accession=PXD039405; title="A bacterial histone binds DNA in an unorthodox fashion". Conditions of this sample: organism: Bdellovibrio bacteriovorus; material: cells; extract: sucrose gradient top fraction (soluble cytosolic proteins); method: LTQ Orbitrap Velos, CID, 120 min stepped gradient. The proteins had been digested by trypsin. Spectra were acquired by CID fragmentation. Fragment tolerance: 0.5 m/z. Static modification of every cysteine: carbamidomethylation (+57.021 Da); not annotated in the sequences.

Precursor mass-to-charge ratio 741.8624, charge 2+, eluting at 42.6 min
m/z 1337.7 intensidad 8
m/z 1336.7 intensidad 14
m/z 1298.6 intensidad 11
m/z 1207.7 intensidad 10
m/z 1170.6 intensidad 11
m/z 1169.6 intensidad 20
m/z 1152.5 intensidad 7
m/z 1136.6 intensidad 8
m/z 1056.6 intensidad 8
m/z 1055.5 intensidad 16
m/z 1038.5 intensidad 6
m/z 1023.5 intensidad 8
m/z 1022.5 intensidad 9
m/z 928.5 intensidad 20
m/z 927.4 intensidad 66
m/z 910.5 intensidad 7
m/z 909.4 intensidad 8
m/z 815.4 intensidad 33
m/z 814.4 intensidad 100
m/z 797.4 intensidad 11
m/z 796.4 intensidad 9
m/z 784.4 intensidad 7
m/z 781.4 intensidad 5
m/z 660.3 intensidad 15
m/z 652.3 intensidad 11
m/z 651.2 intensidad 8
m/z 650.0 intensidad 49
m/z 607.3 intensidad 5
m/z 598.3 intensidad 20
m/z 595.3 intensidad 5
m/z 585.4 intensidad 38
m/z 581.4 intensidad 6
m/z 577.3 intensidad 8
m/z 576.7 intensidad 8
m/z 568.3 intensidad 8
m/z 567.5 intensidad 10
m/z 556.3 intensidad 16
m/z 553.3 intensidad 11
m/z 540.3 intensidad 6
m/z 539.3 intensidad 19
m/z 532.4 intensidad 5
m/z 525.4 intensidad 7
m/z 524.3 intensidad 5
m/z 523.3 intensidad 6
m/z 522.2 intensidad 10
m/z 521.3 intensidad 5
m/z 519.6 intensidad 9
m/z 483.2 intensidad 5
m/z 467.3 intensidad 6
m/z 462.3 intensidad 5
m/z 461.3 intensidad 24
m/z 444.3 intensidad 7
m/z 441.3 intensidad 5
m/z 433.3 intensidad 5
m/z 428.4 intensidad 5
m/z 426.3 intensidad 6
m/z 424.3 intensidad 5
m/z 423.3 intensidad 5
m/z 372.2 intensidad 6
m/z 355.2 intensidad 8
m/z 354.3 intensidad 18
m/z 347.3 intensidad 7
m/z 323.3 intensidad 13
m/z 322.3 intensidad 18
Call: ALENQIDTHNAEK
ID confidence: 0.99
Modified residues: none
Precursor error: -0.5 ppm
Intensity explained: 72%
Peptide ends: one end was not made by the enzyme
Residues the ladder does not order: A1-L2
Peak labels:
347.3 y3
461.3 y4
598.3 y5
814.4 y7
927.4 y8
1055.5 y9
1169.6 y10
585.4 y10^2
1298.6 y11
650.0 y11^2
428.4 b4
556.3 b5
784.4 b7
1022.5 b9
1136.6 b10
1207.7 b11
1336.7 b12
444.3 y4-NH3
581.4 y5-NH3
796.4 y7-H2O
797.4 y7-NH3
909.4 y8-H2O
1038.5 y9-NH3
1152.5 y10-NH3
539.3 b5-NH3
652.3 b6-NH3
462.3 y4 13C
540.3 b5-NH3 13C
815.4 y7 13C
928.5 y8 13C
1023.5 b9 13C
1056.6 y9 13C
1170.6 y10 13C
1337.7 b12 13C